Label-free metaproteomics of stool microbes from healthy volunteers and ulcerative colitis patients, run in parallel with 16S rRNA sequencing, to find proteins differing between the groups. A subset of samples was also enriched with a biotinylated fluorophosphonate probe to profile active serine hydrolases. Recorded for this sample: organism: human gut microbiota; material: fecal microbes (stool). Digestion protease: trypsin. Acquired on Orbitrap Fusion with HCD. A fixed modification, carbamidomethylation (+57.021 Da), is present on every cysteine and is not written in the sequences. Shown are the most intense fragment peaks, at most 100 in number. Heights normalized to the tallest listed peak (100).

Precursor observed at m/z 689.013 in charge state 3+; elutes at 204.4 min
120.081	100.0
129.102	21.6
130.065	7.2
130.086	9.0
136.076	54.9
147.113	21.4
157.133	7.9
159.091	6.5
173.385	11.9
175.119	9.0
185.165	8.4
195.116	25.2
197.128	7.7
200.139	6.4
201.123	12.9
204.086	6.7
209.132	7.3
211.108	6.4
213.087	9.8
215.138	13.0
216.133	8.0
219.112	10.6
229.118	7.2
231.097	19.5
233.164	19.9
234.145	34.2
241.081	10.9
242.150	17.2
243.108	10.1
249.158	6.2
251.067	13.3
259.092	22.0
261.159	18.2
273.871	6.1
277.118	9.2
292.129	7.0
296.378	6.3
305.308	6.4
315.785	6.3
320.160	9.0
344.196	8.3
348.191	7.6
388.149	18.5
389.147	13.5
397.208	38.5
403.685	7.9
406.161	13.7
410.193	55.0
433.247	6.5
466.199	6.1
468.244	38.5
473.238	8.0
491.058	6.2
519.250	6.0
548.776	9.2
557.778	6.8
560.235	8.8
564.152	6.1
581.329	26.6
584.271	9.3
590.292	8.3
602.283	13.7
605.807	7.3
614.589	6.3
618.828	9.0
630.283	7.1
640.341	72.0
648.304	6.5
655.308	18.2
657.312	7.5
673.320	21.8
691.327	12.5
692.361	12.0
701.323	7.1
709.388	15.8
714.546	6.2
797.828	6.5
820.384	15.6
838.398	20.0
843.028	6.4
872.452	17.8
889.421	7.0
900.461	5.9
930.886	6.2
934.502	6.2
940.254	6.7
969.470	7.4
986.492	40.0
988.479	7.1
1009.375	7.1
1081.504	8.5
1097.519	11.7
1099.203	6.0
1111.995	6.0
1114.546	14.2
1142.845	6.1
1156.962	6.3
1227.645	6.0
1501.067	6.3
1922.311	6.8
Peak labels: 147.113 -> y1, 234.145 -> y2, 397.208 -> y3, 468.244 -> y4, 581.329 -> y5, 709.388 -> y6, 872.452 -> y7, 986.492 -> y8, 1114.546 -> y9, 557.778 -> y9^2, 1227.645 -> y10, 259.092 -> b2, 406.161 -> b3, 519.250 -> b4, 691.327 -> b6, 838.398 -> b7, 129.102 -> y1-H2O, 130.086 -> y1-NH3, 216.133 -> y2-H2O, 692.361 -> y6-NH3, 969.470 -> y8-NH3, 1097.519 -> y9-NH3, 548.776 -> y9-H2O^2, 605.807 -> y10-NH3^2, 241.081 -> b2-H2O, 388.149 -> b3-H2O, 602.283 -> b5-H2O, 673.320 -> b6-H2O, 820.384 -> b7-H2O, 231.097 -> a2, 197.128 -> int. LT-H2O, 215.138 -> int. LT, 219.112 -> int. AF, 233.164 -> int. FL-CO, 242.150 -> int. LQ, 243.108 -> int. QN, 261.159 -> int. FL, 277.118 -> int. EF, 292.129 -> int. YQ, 320.160 -> int. TAF, 348.191 -> int. LAY, 433.247 -> int. FLTA, 120.081 -> F immonium, 136.076 -> Y immonium
Sequences that fit: {"EEFLTAFLQNYQLAYSK": "high, 99%"}
Modified residues: none | Formula: C97H141N21O29 | Calculated mass: 2064.0204 Da | Intensity explained: 59% | Cleavages seen: 14 of 16 | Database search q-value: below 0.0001